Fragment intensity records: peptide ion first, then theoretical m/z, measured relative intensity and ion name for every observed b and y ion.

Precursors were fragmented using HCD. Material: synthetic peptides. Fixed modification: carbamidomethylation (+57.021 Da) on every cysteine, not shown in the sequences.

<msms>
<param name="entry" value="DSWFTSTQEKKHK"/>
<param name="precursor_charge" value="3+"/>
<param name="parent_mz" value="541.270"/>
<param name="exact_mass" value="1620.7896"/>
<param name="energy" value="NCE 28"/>
<productMz>617.333 543.799 710.373 203.066 493.275 389.146 147.113 284.172 753.889 985.543 449.759 1086.590 540.362 412.267 536.214 399.235 669.404</productMz>
<ab>100.00 48.12 43.73 10.09 8.95 6.93 4.67 4.50 1.88 1.76 1.38 1.21 1.20 1.16 0.94 0.94 0.81</ab>
<assignment>"y10^2" "y9^2" "y11^2" "b2" "y8^2" "b3" "y1" "y2" "y12^2" "y8" "y7^2" "y9" "y4" "y3" "b4" "y6^2" "y5"</assignment>
</msms>

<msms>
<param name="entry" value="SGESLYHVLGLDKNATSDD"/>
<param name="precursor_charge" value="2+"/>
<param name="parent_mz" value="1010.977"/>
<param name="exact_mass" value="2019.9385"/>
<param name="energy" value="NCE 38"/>
<productMz>774.342 873.410 274.103 361.135 986.494 249.072 474.219 1043.516 145.061 637.283 750.326 1271.627 874.429 1156.600 437.151 1148.543 336.104 757.386 1035.459 865.353 134.045 1384.670 700.364 1247.611 944.458 622.231 1399.722</productMz>
<ab>100.00 66.89 57.03 42.87 28.22 23.90 23.58 22.73 22.35 17.88 15.59 15.16 12.81 11.13 11.00 10.65 10.36 8.72 8.67 8.18 6.12 5.43 5.24 4.05 3.33 2.88 2.61</ab>
<assignment>"b7" "b8" "b3" "b4" "b9" "y2" "b5" "b10" "b2" "b6" "y7" "b12" "y16^2" "b11" "y4" "y11" "y3" "b14^2" "y10" "y8" "y1" "y13" "b13^2" "y12" "b18^2" "y6" "b13"</assignment>
</msms>

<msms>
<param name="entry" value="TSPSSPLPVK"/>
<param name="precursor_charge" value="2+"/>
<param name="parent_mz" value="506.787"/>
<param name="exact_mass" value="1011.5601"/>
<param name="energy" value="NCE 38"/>
<productMz>343.234 727.435 412.747 147.113 824.488 553.371 640.403 189.087 456.318 246.181 320.705 277.189</productMz>
<ab>100.00 57.13 53.08 44.41 44.19 37.21 36.47 29.98 6.26 6.23 2.35 2.28</ab>
<assignment>"y3" "y7" "y8^2" "y1" "y8" "y5" "y6" "b2" "y4" "y2" "y6^2" "y5^2"</assignment>
</msms>

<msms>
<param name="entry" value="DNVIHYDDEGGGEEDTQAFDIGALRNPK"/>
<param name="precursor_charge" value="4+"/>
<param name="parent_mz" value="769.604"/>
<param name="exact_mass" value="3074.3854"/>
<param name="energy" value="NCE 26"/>
<productMz>837.926 773.405 987.979 715.891 959.469 601.338 902.447 930.958 665.367 1101.448 230.077 972.406 1158.470 916.423 949.446 1215.491 565.819 868.536 755.452 1272.513 579.289 658.989 608.249 878.728 329.146 857.379 742.352 244.166 1401.555 434.772 1249.059 636.760 701.281 579.739</productMz>
<ab>100.00 73.88 42.60 41.36 26.17 25.24 22.24 21.67 21.55 19.49 17.18 16.65 16.47 13.44 12.83 12.83 11.26 11.23 9.30 9.22 8.33 8.11 6.62 6.49 6.46 3.61 3.46 3.23 3.19 3.17 3.04 2.64 2.22 2.04</ab>
<assignment>"y15^2" "y14^2" "y19^2" "y13^2" "y18^2" "y11^2" "y16^2" "y17^2" "y12^2" "b9" "b2" "b8" "b10" "y25^3" "y26^3" "b11" "y10^2" "y8" "y7" "b12" "b5" "y19^3" "b11^2" "y24^3" "b3" "b7" "b6" "y2" "b13" "y8^2" "y23^2" "b12^2" "b13^2" "b10^2"</assignment>
</msms>

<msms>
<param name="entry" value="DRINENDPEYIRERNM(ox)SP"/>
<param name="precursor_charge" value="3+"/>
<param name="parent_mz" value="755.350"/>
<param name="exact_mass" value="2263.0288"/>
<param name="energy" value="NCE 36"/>
<productMz>857.375 704.338 742.348 116.071 591.290 655.812 628.305 272.135 1083.470 203.103 499.262 940.416 749.325 1246.533</productMz>
<ab>100.00 58.89 16.93 11.08 9.22 8.51 5.25 4.82 4.36 3.62 2.68 2.41 2.21 1.99</ab>
<assignment>"b7" "y11^2" "b6" "y1" "y9^2" "y10^2" "b5" "b2" "b9" "y2" "b4" "y15^2" "y6" "b10"</assignment>
</msms>

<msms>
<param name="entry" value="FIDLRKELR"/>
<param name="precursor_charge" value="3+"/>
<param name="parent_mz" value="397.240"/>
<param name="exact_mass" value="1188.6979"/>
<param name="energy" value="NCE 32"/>
<productMz>407.767 465.280 521.822 288.203 175.119 545.341 417.246 351.224 261.160 773.467 376.187 273.174</productMz>
<ab>100.00 58.98 24.49 22.99 9.40 5.33 2.22 2.21 1.47 0.78 0.48 0.22</ab>
<assignment>"y6^2" "y7^2" "y8^2" "y2" "y1" "y4" "y3" "y5^2" "b2" "b6" "b3" "y4^2"</assignment>
</msms>

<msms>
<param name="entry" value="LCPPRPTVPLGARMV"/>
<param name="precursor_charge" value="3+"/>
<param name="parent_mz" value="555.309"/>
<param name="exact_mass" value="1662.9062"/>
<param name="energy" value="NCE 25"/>
<productMz>695.903 274.122 372.215 533.286 647.377 743.423 921.497 646.370 775.918 598.850 461.252 1040.592 509.779 476.265 822.429</productMz>
<ab>100.00 14.87 8.91 3.39 3.38 3.10 2.77 1.91 1.24 0.76 0.57 0.30 0.22 0.21 0.15</ab>
<assignment>"y13^2" "b2" "y7^2" "y5" "y12^2" "y7" "b8" "y6" "y14^2" "y11^2" "b8^2" "y10" "b9^2" "y4" "b7"</assignment>
</msms>